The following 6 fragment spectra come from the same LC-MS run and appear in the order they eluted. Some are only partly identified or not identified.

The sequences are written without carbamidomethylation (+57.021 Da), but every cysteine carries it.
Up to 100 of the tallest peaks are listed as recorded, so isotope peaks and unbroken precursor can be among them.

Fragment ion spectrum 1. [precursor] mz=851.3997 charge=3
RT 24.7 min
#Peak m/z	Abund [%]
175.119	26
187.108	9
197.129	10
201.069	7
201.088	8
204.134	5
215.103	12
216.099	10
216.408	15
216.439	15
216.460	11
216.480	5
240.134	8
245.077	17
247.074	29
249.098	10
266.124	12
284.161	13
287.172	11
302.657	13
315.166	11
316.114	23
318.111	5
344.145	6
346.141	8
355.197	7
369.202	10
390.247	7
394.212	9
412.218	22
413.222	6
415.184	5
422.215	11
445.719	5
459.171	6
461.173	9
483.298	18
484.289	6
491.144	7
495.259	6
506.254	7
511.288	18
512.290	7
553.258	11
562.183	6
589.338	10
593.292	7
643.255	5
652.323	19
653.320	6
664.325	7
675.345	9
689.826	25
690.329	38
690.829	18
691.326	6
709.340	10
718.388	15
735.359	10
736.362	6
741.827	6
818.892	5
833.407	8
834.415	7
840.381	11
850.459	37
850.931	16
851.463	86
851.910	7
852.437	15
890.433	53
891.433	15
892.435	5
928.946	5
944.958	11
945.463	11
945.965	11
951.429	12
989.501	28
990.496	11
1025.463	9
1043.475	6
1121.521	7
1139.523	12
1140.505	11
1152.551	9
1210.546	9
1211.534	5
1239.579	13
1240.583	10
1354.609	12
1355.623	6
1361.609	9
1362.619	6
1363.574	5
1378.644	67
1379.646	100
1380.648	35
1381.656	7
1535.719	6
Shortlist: {"MDVDEAPVSAGVPAASTSEAASHGHR picked at isotope +3": 0.99}
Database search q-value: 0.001 | Measured neutral mass: 2551.177 Da (M+3 peak) | Stretches of unproven order: M1-D2, E5-A6, P7-V12, P13-A14, S16-T17, S18-E19, G24-H25
Fragment annotation:
y1: 175.119
y3: 369.202
y4: 506.254
y5: 593.292
y6: 664.325
y7: 735.359
y9: 951.429
y11: 1139.523
y12: 1210.546
y14: 1378.644
y14^2+: 689.826
y20^2+: 944.958
b2: 247.074
b3: 346.141
b4: 461.173
y11-H2O: 1121.521
y14-NH3: 1361.609
SAG internal: 216.099
PAA internal: 240.134
PVS internal: 284.161
VSAG internal: 315.166
DEA internal: 316.114
VDE internal: 344.145
APVS internal: 355.197
PVSAG internal: 412.218
VDEA internal: 415.184
DVDE internal: 459.171
PVSAGV internal: 511.288
PVSAG internal M+1: 413.222
PVSAGV internal M+1: 512.290
y14^2+ M+1: 690.329
y14^2+ M+2: 690.829
y14^2+ M+3: 691.326
y7 M+1: 736.362
y20^2+ M+1: 945.463
y20^2+ M+2: 945.965
y14-NH3 M+1: 1362.619
y14 M+1: 1379.646
y14 M+2: 1380.648
y14 M+3: 1381.656

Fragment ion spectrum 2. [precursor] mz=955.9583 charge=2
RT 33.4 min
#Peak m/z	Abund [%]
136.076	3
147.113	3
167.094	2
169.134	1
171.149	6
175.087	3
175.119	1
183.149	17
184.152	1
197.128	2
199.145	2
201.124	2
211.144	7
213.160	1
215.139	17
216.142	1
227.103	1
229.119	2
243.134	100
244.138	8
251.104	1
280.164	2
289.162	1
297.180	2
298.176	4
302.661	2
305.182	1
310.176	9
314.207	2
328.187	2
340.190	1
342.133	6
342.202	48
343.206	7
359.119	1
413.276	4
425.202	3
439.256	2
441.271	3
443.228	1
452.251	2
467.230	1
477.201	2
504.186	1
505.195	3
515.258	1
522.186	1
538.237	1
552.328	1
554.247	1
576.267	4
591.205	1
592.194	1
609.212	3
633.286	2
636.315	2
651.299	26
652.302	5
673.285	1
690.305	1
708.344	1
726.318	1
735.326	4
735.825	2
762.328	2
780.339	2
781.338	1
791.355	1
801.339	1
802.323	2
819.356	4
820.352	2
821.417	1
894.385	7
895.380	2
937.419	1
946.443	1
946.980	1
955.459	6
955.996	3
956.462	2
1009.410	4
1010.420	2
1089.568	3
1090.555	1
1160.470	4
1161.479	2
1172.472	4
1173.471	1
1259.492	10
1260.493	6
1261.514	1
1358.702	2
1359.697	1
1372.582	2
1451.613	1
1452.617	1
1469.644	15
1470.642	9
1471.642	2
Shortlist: {"LEVVPISYDNEPEDYK picked at isotope +1": 0.99}
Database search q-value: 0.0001 | Measured neutral mass: 1909.902 Da (M+1 peak) | Stretches of unproven order: L1-E2, I6-S7
Fragment annotation:
y1: 147.113
y2: 310.176
y3: 425.202
y4: 554.247
y5: 651.299
y6: 780.339
y7: 894.385
y8: 1009.410
y9: 1172.472
y11: 1372.582
y12: 1469.644
y12^2+: 735.326
b2: 243.134
b3: 342.202
b4: 441.271
y5-H2O: 633.286
y6-H2O: 762.328
y12-NH3: 1452.617
y12-H2O^2+: 726.318
a2: 215.139
a3: 314.207
a4: 413.276
p-H2O^2+: 946.443
p^2+: 955.459
VP-CO internal: 169.134
VV-CO internal: 171.149
PI-CO internal: 183.149
VP internal: 197.128
VV internal: 199.145
IS internal: 201.124
PI internal: 211.144
EP internal: 227.103
EV internal: 229.119
SY internal: 251.104
PIS-H2O internal: 280.164
PIS internal: 298.176
EVV internal: 328.187
DNE internal: 359.119
PEDY internal: 505.195
YDNE internal: 522.186
PISYD internal: 576.267
PISYDN internal: 690.305
immonium Y: 136.076
PI-CO internal M+1: 184.152
a2 M+1: 216.142
b2 M+1: 244.138
b3 M+1: 343.206
y5 M+1: 652.302
y12^2+ M+1: 735.825
y6 M+1: 781.338
y8 M+1: 1010.420
y9 M+1: 1173.471
y12 M+1: 1470.642
y12 M+2: 1471.642

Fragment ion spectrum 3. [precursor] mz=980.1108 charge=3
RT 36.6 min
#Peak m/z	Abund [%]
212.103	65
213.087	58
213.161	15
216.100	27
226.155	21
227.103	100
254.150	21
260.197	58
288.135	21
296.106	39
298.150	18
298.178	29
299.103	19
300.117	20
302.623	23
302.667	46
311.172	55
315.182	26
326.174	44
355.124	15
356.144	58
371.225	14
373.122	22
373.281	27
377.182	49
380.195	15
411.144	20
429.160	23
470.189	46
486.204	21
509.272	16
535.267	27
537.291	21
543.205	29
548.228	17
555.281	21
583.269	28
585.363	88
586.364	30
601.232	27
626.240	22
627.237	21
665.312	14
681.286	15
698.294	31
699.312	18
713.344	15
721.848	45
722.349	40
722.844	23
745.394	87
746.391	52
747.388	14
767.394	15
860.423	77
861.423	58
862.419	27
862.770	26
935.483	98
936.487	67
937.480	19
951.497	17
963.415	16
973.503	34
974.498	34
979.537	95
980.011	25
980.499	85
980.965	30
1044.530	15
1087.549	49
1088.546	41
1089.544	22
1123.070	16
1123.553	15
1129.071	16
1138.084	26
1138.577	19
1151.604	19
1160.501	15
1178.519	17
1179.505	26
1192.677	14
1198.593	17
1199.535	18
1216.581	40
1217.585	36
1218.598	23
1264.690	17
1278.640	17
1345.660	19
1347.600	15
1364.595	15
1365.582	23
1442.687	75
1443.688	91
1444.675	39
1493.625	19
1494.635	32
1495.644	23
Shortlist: {"WKGYPDSENTWEPEENLDCPDLIK picked at isotope +3": 0.99}
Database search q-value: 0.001 | Measured neutral mass: 2937.311 Da (M+3 peak) | Stretches of unproven order: W1-K2, G3-Y4, P5-E8, N9-T10, P13-E14, P20-D21, I23-K24
Fragment annotation:
y2: 260.197
y3: 373.281
y5: 585.363
y6: 745.394
y7: 860.423
y8: 973.503
y9: 1087.549
y10: 1216.581
y12: 1442.687
y12^2+: 721.848
b2: 315.182
b4: 535.267
b8: 963.415
b10: 1178.519
b11: 1364.595
b12: 1493.625
y10-H2O: 1198.593
b10-H2O: 1160.501
PDS internal: 300.117
PDL internal: 326.174
EPE internal: 356.144
PDSE internal: 429.160
PEEN internal: 470.189
LDCP internal: 486.204
PDSEN internal: 543.205
PEENL internal: 583.269
y5 M+1: 586.364
y12^2+ M+1: 722.349
y6 M+1: 746.391
y7 M+1: 861.423
y7 M+2: 862.419
y8 M+1: 974.498
y9 M+1: 1088.546
y9 M+2: 1089.544
y10 M+1: 1217.585
y10 M+2: 1218.598
y12 M+1: 1443.688
b12 M+1: 1494.635
b12 M+2: 1495.644

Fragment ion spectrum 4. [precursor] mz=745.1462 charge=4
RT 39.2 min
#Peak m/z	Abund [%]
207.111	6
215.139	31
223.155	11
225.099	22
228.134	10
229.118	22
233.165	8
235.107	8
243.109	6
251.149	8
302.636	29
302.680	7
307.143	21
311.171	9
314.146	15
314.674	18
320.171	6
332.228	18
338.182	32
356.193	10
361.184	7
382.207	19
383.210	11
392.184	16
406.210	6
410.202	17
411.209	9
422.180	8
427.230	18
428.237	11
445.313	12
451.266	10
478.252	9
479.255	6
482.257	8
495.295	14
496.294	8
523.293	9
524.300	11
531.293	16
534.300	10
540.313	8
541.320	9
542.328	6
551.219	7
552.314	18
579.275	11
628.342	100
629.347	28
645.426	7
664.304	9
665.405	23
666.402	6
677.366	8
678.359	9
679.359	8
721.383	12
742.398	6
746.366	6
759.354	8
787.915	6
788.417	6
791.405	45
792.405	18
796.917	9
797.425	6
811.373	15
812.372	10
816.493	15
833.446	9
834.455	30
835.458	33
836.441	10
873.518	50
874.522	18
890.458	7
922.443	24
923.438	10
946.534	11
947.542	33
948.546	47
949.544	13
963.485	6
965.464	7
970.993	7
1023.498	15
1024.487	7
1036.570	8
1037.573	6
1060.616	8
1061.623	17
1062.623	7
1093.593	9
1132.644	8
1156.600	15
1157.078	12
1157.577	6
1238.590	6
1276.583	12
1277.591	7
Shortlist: {"TIISHIPDDRLIMSFGSGYGGNSLLGKK picked at isotope +1": 0.99}
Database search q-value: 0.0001 | Measured neutral mass: 2976.556 Da (M+1 peak) | Stretches of unproven order: T1-I2, I3-H5, P7-S14, F15-S17, G21-N22, S23-L24, G26-K28
Fragment annotation:
y3: 332.228
y4: 445.313
y6: 645.426
y8: 816.493
y9: 873.518
y10: 1036.570
y11: 1093.593
y22^2+: 1156.600
b2: 215.139
b5: 552.314
b6: 665.405
b14^2+: 796.917
b18^2+: 970.993
b5-H2O: 534.300
b14-H2O^2+: 787.915
b16-NH3^2+: 890.458
ISH-H2O internal: 320.171
ISH internal: 338.182
IISH internal: 451.266
b14-H2O^2+ M+1: 788.417
b14^2+ M+1: 797.425
y9 M+1: 874.522
y10 M+1: 1037.573

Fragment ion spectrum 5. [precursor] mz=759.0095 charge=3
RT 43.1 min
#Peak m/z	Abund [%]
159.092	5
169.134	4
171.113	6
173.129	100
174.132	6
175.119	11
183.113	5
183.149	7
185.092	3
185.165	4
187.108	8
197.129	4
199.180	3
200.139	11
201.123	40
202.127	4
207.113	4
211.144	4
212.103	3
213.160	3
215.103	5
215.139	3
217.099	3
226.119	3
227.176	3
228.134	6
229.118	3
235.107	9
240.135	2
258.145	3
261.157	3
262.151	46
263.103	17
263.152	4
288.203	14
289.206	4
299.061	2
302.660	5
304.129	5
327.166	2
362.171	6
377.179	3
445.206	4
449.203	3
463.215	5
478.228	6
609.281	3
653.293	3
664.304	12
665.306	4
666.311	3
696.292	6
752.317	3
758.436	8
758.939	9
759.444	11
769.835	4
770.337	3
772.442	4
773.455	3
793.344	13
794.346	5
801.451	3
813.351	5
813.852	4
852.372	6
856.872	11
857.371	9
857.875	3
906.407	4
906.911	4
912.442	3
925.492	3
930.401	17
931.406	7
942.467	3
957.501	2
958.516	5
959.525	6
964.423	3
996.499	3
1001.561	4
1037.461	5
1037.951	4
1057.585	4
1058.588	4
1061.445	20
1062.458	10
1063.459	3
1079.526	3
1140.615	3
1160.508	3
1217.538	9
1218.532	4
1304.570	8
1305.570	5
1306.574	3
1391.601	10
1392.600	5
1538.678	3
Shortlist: {"TVFDVSSFSSGVMHEWTDSR picked at isotope +1": 0.99}
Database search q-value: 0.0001 | Measured neutral mass: 2274.007 Da (M+1 peak) | Stretches of unproven order: T1-V2, F3-D4
Fragment annotation:
y1: 175.119
y2: 262.151
y3: 377.179
y4: 478.228
y5: 664.304
y6: 793.344
y7: 930.401
y8: 1061.445
y9: 1160.508
y10: 1217.538
y10^2+: 609.281
y11: 1304.570
y12: 1391.601
y13: 1538.678
y13^2+: 769.835
y14^2+: 813.351
y15^2+: 856.872
y16^2+: 906.407
y18^2+: 1037.461
b2: 201.123
b4: 463.215
b2-H2O: 183.113
b4-H2O: 445.206
a2: 173.129
VS internal: 187.108
SF-CO internal: 207.113
DV internal: 215.103
SF-H2O internal: 217.099
SF internal: 235.107
FD internal: 263.103
VFD internal: 362.171
FDVS internal: 449.203
immonium W: 159.092
a2 M+1: 174.132
b2 M+1: 202.127
y2 M+1: 263.152
y5 M+1: 665.306
y5 M+2: 666.311
y13^2+ M+1: 770.337
y6 M+1: 794.346
y14^2+ M+1: 813.852
y15^2+ M+1: 857.371
y15^2+ M+2: 857.875
y16^2+ M+1: 906.911
y7 M+1: 931.406
y8 M+1: 1062.458
y8 M+2: 1063.459
y10 M+1: 1218.532
y11 M+1: 1305.570
y11 M+2: 1306.574
y12 M+1: 1392.600

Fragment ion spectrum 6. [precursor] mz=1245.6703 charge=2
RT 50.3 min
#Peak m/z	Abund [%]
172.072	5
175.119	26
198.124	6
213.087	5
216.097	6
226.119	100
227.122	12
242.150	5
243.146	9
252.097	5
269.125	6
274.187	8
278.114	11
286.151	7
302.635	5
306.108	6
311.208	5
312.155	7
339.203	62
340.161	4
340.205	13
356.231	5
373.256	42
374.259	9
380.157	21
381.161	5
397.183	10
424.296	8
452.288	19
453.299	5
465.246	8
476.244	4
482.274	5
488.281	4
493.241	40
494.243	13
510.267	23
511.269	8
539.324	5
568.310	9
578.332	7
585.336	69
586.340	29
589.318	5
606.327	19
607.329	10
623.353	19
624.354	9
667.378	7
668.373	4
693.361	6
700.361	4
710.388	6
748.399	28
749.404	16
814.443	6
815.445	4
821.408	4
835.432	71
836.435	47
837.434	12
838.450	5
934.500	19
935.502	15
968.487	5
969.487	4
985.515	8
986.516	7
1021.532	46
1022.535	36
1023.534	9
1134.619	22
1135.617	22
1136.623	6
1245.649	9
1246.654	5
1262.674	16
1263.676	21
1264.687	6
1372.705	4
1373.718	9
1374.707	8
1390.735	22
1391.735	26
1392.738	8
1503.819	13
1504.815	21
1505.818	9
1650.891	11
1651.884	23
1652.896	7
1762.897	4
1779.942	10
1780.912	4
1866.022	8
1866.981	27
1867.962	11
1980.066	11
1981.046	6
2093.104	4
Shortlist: {"GNPQLLSQFIQQLSVSYPDVVR picked at isotope +2": 0.55, "GNPQLLSQ[+0.9840]FIQQLSVSYPDVVR picked at isotope +1": 0.20, "GNPQLLSQFIQ[+0.9840]QLSVSYPDVVR picked at isotope +1": 0.15}
Deamidation and a 13C precursor both add about 1 Da.
Measured neutral mass: 2489.326 Da (M+2 peak)
Fragment annotation (top candidate):
y1: 175.119
y2: 274.187
y3: 373.256
y4: 488.281
y5: 585.336
y6: 748.399
y7: 835.432
y8: 934.500
y9: 1021.532
y10: 1134.619
y11: 1262.674
y12: 1390.735
y13: 1503.819
y14: 1650.891
b2: 172.072
b3: 269.125
b4: 397.183
b5: 510.267
b6: 623.353
b7: 710.388
b8: 838.450
b9: 985.515
y3-NH3: 356.231
y5-NH3: 568.310
y12-NH3: 1373.718
b3-NH3: 252.097
b4-NH3: 380.157
b5-NH3: 493.241
b6-NH3: 606.327
b7-NH3: 693.361
b8-NH3: 821.408
b9-NH3: 968.487
a5: 482.274
PQ-CO internal: 198.124
PD internal: 213.087
SQ internal: 216.097
PQ internal: 226.119
QL internal: 242.150
PDV internal: 312.155
PQL internal: 339.203
NPQ internal: 340.161
PQLL internal: 452.288
PQLLSQ internal: 667.378
PQ internal M+1: 227.122
PQL internal M+1: 340.205
y3 M+1: 374.259
b4-NH3 M+1: 381.161
b5-NH3 M+1: 494.243
b5 M+1: 511.269
y5 M+1: 586.340
b6-NH3 M+1: 607.329
b6 M+1: 624.354
y6 M+1: 749.404
y7 M+1: 836.435
y7 M+2: 837.434
y8 M+1: 935.502
b9-NH3 M+1: 969.487
b9 M+1: 986.516
y9 M+1: 1022.535
y9 M+2: 1023.534
y10 M+1: 1135.617
y10 M+2: 1136.623
y11 M+1: 1263.676
y11 M+2: 1264.687
y12 M+1: 1391.735
y12 M+2: 1392.738
y13 M+1: 1504.815
y13 M+2: 1505.818
y14 M+1: 1651.884
y14 M+2: 1652.896

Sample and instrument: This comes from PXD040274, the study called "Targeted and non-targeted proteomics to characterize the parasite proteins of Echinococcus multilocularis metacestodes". Sample organism: Echinococcus multilocularis. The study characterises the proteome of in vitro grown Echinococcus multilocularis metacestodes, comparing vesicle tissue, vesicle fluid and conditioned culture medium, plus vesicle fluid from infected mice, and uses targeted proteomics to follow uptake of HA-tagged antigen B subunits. Sample conditions: material: metacestode vesicle tissue; method: nanoLC C18, Q Exactive, data-dependent label-free. The proteins had been digested by trypsin. Fragmentation technique: HCD.